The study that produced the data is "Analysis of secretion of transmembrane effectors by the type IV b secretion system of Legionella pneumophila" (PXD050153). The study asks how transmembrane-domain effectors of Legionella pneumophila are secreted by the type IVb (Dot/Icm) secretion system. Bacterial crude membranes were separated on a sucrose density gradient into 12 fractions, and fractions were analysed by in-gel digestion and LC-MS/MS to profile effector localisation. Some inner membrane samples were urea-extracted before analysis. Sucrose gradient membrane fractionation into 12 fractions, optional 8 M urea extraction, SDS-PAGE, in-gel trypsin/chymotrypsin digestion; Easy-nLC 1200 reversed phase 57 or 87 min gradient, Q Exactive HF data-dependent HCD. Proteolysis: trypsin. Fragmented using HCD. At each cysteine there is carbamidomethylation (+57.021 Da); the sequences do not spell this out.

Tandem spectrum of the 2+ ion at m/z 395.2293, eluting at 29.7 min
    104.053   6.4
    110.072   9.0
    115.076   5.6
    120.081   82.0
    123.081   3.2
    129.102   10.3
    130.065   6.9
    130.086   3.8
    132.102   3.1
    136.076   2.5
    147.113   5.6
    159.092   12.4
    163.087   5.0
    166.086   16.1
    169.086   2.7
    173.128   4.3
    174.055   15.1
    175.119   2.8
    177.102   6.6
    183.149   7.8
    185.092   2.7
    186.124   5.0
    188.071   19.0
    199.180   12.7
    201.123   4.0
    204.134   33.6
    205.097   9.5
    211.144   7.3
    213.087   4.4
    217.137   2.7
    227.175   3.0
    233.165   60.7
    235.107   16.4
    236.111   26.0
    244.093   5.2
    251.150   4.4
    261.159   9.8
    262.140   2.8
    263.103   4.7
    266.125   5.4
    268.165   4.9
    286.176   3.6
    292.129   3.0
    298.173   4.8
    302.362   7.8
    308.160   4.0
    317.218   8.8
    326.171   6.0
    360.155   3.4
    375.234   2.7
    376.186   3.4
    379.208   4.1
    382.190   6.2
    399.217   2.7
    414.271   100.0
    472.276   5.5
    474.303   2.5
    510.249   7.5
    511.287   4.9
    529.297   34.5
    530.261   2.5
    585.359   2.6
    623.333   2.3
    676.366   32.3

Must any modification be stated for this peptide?
No modifications to list.

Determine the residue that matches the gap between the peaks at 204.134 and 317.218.
Difference 113.084, in line with leucine or isoleucine (L/I) (residue mass 113.084).

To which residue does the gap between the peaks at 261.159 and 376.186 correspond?
It works out to 115.027, which fits aspartate (D) (residue mass 115.027).

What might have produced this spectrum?
LFDPLGK - 98%

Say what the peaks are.
y1 at 147.113; y2 at 204.134; y3 at 317.218; y4 at 414.271; y5 at 529.297; y6 at 676.366; b2 at 261.159; b3 at 376.186; y1-H2O at 129.102; y1-NH3 at 130.086; y2-H2O at 186.124; y5-H2O at 511.287; a2 at 233.165; int(PL-CO) at 183.149; int(DP-CO) at 185.092; int(PL) at 211.144; int(DP) at 213.087; int(FD-CO) at 235.107; int(FD) at 263.103; int(PLG) at 268.165; int(DPL) at 326.171; int(FDP) at 360.155; imm F at 120.081